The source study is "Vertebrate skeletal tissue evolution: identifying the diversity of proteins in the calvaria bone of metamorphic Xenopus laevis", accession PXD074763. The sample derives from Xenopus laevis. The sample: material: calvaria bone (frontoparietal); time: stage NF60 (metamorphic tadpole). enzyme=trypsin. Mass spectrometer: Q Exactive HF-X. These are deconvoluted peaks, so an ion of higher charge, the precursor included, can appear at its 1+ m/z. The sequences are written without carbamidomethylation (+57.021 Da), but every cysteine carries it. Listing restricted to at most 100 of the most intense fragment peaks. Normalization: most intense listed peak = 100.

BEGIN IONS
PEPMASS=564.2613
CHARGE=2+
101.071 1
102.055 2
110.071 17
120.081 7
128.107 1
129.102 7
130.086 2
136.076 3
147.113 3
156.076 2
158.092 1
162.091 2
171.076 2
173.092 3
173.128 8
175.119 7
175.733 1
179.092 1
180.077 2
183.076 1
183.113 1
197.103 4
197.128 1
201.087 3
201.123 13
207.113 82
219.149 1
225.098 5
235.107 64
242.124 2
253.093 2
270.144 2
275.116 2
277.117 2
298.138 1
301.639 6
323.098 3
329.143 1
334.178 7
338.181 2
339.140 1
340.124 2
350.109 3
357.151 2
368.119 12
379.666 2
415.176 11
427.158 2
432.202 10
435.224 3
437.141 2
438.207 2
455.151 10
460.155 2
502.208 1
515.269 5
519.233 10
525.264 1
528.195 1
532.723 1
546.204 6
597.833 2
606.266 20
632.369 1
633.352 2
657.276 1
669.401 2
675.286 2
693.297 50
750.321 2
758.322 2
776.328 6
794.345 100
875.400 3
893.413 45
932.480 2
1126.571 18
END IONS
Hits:
1) SFVTSSSPCR (confidence 99%)
Modifications: only the fixed ones | Formula: C46H74N14O17S | Monoisotopic mass: 1126.5077 Da | Precursor error: +0.3 ppm | Observed mass: 1126.508 Da | Order not shown by the fragments: S1-F2, P8-C9
Annotated peaks:
  120.08 Imm-F
  158.09 y1-NH3
  173.13 VT-CO internal
  175.12 y1
  183.11 VT-H2O internal
  201.12 VT internal
  207.11 a2
  235.11 b2
  334.18 b3
  415.18 y3-NH3
  432.20 y3
  435.22 b4
  438.21 y8-H2O++
  502.21 y4-NH3
  519.23 y4
  606.27 y5
  675.29 y6-H2O
  693.30 y6
  776.33 y7-H2O
  794.35 y7
  875.40 y8-H2O
  893.41 y8